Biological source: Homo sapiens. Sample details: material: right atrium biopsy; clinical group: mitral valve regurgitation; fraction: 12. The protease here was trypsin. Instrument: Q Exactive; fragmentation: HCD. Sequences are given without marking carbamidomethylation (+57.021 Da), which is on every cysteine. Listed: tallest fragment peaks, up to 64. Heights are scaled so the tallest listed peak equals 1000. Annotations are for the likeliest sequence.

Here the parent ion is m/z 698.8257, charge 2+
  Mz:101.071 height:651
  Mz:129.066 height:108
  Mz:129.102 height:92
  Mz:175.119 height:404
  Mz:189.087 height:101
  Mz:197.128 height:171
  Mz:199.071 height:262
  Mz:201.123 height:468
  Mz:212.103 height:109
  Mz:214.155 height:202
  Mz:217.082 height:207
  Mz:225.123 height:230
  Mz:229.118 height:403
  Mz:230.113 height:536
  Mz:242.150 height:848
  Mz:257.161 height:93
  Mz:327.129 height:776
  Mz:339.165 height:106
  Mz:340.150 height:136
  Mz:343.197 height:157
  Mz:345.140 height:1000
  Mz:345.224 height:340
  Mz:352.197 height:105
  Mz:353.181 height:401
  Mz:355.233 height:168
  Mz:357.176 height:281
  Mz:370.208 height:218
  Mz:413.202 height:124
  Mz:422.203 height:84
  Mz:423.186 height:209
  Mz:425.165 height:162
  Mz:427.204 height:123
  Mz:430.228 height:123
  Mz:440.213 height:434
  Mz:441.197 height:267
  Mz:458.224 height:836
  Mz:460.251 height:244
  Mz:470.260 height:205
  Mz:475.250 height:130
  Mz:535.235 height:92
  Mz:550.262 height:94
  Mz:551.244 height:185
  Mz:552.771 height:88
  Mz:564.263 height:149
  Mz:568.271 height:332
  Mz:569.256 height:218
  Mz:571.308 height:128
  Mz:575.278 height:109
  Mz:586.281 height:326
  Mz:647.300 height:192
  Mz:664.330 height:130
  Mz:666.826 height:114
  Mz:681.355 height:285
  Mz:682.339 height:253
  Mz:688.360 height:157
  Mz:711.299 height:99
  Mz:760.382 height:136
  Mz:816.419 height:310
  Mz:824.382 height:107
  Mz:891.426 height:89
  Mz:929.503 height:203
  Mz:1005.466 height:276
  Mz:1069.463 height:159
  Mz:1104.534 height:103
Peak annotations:
175.119,y1
427.204,y3
564.263,y4
711.299,y5
824.382,y6
1069.463,y8
535.235,y8 2+
229.118,b2
647.300,y5-CH4SO
760.382,y6-CH4SO
891.426,y7-CH4SO
1005.466,y8-CH4SO
1104.534,y9-CH4SO
201.123,a2
666.826,precursor-CH4SO 2+
Best match: DIVNMLM(+15.99)HHDR
Reliability: good, 90%
Monoisotopic mass: 1395.6387 Da
Error: -1.4 ppm
Bonds covered: 7 of 10
Order not fixed by the main ion series: D1-I2, N4-M5, H9-D10